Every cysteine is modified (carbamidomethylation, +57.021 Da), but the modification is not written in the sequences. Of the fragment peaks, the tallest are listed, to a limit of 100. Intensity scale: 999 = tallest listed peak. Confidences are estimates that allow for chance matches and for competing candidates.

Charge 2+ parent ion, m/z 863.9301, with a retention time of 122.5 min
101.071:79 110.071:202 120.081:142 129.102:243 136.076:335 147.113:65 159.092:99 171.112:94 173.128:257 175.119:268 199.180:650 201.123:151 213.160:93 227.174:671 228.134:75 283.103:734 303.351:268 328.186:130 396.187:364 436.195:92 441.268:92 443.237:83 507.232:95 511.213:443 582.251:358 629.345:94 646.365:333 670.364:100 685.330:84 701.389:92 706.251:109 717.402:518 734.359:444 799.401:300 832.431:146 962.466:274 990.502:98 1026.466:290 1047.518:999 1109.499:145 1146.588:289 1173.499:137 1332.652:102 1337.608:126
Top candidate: LIVDLM[Oxidation]YEGGIANM[Oxidation]R
Chance of being right: 0.99
Runners-up: none
Mods: oxidation on M6 and oxidation on M14; Theoretical neutral mass: 1725.8430 Da; Matched intensity: 41%; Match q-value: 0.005; Order not shown by the fragments: V3-D4, Y7-E8, G9-I11, N13-M14
Identified fragments:
y1 175.119
y3 436.195
y4 507.232
y7 734.359
y9 1026.466
y10 1173.499
b2 227.174
b4 441.268
b6 701.389
y4-CH4SO 443.237
y7-CH4SO 670.364
y8-CH4SO 799.401
y9-CH4SO 962.466
y10-CH4SO 1109.499
y12-CH4SO 1337.608
a2 199.180
int. GGI 228.134
int. IVD 328.186
immonium Y 136.076

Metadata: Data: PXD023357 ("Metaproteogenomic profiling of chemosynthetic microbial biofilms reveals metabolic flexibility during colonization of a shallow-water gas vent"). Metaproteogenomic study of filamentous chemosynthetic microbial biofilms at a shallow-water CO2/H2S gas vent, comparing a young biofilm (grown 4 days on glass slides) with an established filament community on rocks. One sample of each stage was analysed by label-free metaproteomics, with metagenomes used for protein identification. The sample: organism: microbial mat metagenome (Epsilon- and Gammaproteobacteria); material: filamentous microbial biofilm; setting: shallow-water marine gas vent, about 3 m depth; extract: total protein, Laemmli buffer and urea, in-gel trypsin digest; method: label-free nanoLC-MS/MS, C18, Q Exactive HF, data-dependent acquisition. Digestion enzyme: trypsin.